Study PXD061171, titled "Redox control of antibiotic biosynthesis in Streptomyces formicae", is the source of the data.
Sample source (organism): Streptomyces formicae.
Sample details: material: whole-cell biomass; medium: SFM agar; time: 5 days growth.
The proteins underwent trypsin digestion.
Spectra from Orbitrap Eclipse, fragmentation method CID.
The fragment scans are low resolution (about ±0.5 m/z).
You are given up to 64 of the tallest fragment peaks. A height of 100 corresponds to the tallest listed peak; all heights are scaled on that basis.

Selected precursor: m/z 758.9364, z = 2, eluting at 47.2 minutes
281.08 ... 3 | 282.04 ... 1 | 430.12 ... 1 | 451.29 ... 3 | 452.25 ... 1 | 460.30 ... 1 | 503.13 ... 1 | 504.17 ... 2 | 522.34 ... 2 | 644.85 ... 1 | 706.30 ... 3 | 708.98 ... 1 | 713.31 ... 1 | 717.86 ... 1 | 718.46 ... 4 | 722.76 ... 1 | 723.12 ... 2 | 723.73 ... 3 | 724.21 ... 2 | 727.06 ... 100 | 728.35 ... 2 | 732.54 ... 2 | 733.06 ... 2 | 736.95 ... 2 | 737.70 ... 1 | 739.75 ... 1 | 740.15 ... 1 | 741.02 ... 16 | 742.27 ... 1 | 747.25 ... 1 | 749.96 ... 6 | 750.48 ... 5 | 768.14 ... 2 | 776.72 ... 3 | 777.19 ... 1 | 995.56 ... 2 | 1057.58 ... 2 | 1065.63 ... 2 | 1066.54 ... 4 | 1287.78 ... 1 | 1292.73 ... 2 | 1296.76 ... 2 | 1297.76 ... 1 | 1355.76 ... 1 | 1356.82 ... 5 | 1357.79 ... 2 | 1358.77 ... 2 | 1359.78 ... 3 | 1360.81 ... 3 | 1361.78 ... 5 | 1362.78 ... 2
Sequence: (+304.21)-M(+15.99)TTNNLAK(+304.21) - good
Mods: a TMTpro tag on the N-terminus, oxidation on M1 and a TMTpro tag on K8; Calculated monoisotopic mass: 1515.8576 Da; Bond coverage: 2 of 7; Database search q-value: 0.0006
Marked peaks:
281.08 ... 3 none | 282.04 ... 1 none | 430.12 ... 1 none | 451.29 ... 3 y1 | 452.25 ... 1 none | 460.30 ... 1 none | 503.13 ... 1 none | 504.17 ... 2 none | 522.34 ... 2 y2 | 644.85 ... 1 none | 706.30 ... 3 none | 708.98 ... 1 none | 713.31 ... 1 none | 717.86 ... 1 none | 718.46 ... 4 none | 722.76 ... 1 none | 723.12 ... 2 none | 723.73 ... 3 none | 724.21 ... 2 none | 727.06 ... 100 none | 728.35 ... 2 none | 732.54 ... 2 none | 733.06 ... 2 none | 736.95 ... 2 none | 737.70 ... 1 none | 739.75 ... 1 none | 740.15 ... 1 none | 741.02 ... 16 none | 742.27 ... 1 none | 747.25 ... 1 none | 749.96 ... 6 precursor-H2O 2+ | 750.48 ... 5 none | 768.14 ... 2 none | 776.72 ... 3 none | 777.19 ... 1 none | 995.56 ... 2 b6 | 1057.58 ... 2 none | 1065.63 ... 2 none | 1066.54 ... 4 b7 | 1287.78 ... 1 none | 1292.73 ... 2 none | 1296.76 ... 2 none | 1297.76 ... 1 none | 1355.76 ... 1 none | 1356.82 ... 5 none | 1357.79 ... 2 none | 1358.77 ... 2 none | 1359.78 ... 3 none | 1360.81 ... 3 none | 1361.78 ... 5 none | 1362.78 ... 2 none